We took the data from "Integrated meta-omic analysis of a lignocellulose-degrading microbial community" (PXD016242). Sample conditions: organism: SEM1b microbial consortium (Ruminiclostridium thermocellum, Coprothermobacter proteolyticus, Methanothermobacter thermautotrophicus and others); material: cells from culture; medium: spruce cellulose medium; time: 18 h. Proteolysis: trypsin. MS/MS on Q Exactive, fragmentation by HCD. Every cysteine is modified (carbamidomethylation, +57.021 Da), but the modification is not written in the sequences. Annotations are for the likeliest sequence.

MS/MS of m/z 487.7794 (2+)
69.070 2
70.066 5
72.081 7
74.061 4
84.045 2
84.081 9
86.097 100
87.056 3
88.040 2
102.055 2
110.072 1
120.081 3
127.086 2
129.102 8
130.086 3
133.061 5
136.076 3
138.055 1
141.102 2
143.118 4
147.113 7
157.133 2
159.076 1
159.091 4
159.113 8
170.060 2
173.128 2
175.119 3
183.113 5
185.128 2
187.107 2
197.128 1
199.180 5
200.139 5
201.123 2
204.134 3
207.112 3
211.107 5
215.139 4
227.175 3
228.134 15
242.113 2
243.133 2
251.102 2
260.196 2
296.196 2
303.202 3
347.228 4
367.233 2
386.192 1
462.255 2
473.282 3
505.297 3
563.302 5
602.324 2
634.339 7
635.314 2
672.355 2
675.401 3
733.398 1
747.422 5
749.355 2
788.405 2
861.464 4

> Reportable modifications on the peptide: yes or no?
The answer is no.

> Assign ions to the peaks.
147.113 = y_1; 260.196 = y_2; 347.228 = y_3; 462.255 = y_4; 563.302 = y_5; 634.339 = y_6; 747.422 = y_7; 861.464 = y_8; 228.134 = b_2; 129.102 = y_1-H2O; 130.086 = y_1-NH3; 211.107 = b_2-NH3; 200.139 = a_2; 157.133 = int. LA-CO; 173.128 = int. SL-CO; 183.113 = int. SL-H2O; 185.128 = int. LA; 201.123 = int. SL; 74.061 = Imm-T; 84.081 = Imm-K-NH3; 86.097 = Imm-L/I; 87.056 = Imm-N; 88.040 = Imm-D

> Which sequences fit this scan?
INLATDSLK [very high]

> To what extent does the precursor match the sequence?
The error is -0.2 ppm, given a calculated m/z of 487.7795.

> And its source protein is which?
Flagellar motor switch phosphatase FliY (fliY, F4LTQ0, Tepidanaerobacter acetatoxydans), residues 162 to 170.

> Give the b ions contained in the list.
b2.

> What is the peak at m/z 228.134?
m/z 228.134 is assigned as b_2, that is, the first 2 residues (IN), charge 1+.